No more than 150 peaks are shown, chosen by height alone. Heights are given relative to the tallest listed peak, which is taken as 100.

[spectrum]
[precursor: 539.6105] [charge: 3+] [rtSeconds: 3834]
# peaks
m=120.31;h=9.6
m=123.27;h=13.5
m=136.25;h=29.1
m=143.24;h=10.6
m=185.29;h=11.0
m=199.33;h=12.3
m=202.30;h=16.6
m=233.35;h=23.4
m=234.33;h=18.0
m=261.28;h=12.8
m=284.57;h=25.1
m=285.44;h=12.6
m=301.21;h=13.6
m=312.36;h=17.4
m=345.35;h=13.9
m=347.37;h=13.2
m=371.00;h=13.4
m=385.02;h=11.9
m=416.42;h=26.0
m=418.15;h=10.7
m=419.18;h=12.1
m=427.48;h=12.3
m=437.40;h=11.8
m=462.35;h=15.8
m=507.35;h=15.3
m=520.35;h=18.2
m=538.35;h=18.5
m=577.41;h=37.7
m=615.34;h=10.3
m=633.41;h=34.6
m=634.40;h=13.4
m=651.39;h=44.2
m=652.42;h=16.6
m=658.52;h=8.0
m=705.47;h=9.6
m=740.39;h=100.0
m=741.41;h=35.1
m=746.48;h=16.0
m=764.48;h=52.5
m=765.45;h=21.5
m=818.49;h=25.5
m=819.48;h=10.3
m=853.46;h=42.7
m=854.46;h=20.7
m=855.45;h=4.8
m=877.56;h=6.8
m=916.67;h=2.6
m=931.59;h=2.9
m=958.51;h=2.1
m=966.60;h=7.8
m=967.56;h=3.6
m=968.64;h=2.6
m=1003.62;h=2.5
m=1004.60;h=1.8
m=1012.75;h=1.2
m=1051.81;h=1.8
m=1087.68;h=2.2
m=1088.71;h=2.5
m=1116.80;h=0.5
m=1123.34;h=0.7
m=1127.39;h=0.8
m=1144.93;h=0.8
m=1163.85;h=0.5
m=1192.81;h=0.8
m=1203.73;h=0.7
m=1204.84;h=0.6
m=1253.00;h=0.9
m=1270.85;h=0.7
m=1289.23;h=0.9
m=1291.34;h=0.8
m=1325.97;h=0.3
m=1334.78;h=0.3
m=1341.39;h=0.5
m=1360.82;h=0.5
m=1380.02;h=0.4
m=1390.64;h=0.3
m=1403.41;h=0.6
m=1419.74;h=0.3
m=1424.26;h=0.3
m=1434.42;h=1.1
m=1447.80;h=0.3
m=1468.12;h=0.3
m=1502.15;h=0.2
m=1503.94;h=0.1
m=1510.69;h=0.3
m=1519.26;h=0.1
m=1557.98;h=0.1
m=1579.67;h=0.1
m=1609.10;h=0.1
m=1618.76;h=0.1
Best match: [Acetyl]-EQHTLIIYDDLSK
ID confidence: 75%
Lower-ranked matches: another sequence or form 25%
Fragment ions: {"136.25": "imm. Y", "347.37": "y3", "371.00": "y6 2+", "419.18": "b3-H2O", "427.48": "y7 2+", "437.40": "b3", "462.35": "y4", "577.41": "y5", "633.41": "b5-H2O", "651.39": "b5", "652.42": "b5 M+1", "740.39": "y6", "741.41": "y6 M+1", "746.48": "b6-H2O", "764.48": "b6", "765.45": "b6 M+1", "853.46": "y7", "854.46": "y7 M+1", "877.56": "b7", "966.60": "y8", "967.56": "y8 M+1"}

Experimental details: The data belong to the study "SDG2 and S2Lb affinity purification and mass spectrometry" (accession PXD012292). The specimen is from Arabidopsis thaliana. Conditions of this sample: material: seedlings; time: 10 days old. Protein cleavage by trypsin. Measurements were performed with Orbitrap Fusion as the instrument. Fragment m/z values are accurate only to about 0.5.